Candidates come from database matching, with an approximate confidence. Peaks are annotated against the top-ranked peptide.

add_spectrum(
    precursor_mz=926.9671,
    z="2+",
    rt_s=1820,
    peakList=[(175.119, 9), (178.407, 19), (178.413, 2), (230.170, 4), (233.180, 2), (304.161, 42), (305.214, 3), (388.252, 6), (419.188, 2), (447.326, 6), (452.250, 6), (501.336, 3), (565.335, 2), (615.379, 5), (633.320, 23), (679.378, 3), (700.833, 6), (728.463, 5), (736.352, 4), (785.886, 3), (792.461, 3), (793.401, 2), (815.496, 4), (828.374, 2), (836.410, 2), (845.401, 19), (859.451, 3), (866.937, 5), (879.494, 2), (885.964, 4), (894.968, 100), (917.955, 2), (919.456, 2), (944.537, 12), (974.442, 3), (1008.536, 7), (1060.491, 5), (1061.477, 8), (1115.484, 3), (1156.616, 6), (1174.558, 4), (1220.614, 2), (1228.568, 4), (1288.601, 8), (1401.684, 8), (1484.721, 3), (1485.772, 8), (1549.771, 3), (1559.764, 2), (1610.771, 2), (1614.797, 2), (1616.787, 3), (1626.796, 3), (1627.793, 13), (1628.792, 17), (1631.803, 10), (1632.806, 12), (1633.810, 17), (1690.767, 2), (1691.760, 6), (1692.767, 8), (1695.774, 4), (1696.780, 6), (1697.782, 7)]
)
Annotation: 175.12 y1, 304.16 y2, 419.19 y3, 633.32 y5, 845.40 y7, 974.44 y8, 1061.48 y9, 1174.56 y10, 1288.60 y11, 1401.68 y12, 452.25 b1, 565.34 b2, 679.38 b3, 792.46 b4, 879.49 b5, 1008.54 b6, 1220.61 b8, 1549.77 b11, 828.37 y7-NH3, 501.34 b2-CH4SO, 615.38 b3-CH4SO, 728.46 b4-CH4SO, 815.50 b5-CH4SO, 944.54 b6-CH4SO, 1156.62 b8-CH4SO, 1485.77 b11-CH4SO, 894.97 p-CH4SO++, 917.96 p-H2O++, 305.21 tag ion
Best match: (tmtpro)-M(ox)INLSEPDTIDER, very high, 99%
PTMs: a TMTpro tag on the N-terminus and oxidation on M1 | Precursor mass error: -0.7 ppm | Matched intensity: 61% | Bond coverage: 10 of 12 | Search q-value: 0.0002 | Protein: Plastin-1 (PLS1, Q14651) | Neutral mass: 1851.920 Da | Order not fixed by the main ion series: P7-D8, T9-I10

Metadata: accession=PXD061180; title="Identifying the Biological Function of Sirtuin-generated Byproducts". Sample: Homo sapiens. Experimental condition: strain: HCT116; material: cell lysate; extract: soluble fraction after 48-58 °C heat gradient; multiplexed treatments: water control, O-acetyl-ADP-ribose, ADP-ribose, nicotinamide, NAD, AMP (1 mM each). Proteins were cut into peptides with trypsin. Note that the data were acquired on Orbitrap Fusion Lumos with HCD fragmentation.